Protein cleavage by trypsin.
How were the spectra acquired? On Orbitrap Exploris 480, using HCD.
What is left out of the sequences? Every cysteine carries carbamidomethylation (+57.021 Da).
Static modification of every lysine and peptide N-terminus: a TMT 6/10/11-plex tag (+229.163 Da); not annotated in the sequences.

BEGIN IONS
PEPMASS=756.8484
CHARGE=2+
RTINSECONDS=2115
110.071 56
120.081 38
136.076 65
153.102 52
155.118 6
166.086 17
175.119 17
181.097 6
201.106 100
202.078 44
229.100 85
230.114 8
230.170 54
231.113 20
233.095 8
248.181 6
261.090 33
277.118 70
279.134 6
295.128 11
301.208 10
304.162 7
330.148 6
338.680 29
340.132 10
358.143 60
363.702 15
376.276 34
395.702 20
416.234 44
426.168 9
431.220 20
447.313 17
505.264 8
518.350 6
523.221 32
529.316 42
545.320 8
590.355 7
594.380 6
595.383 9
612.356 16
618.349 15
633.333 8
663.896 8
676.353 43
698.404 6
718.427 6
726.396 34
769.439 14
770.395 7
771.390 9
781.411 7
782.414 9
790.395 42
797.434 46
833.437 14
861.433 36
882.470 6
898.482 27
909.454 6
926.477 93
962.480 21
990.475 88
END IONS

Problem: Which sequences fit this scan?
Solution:
1. ADLM[Oxidation]NAEPMEF | 0.99

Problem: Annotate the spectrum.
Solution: Imm-F 120.081, y1 166.086, tag ion 230.170, y2-18 277.118, y2 295.128, b1 301.208, EPM-18 internal 340.132, EPM internal 358.143, b2 416.234, y3 426.168, y4 523.221, b3 529.316, b4-64 612.356, b4 676.353, b5-64 726.396, b5 790.395, b6-64 797.434, a6 833.437, b6 861.433, b7-64 926.477, a7 962.480, b7 990.475

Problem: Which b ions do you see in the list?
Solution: b1, b2, b3, b4, b5, b6 and b7.

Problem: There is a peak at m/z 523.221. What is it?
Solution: You are looking at y4 at m/z 523.221, which corresponds to the last 4 residues (PMEF), charge 1+.

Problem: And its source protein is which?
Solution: Beta sliding clamp (dnaN, A0A1Z3W2L5, Chryseobacterium indologenes), residues 187 to 197.

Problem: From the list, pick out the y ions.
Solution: y1, y2, y3 and y4.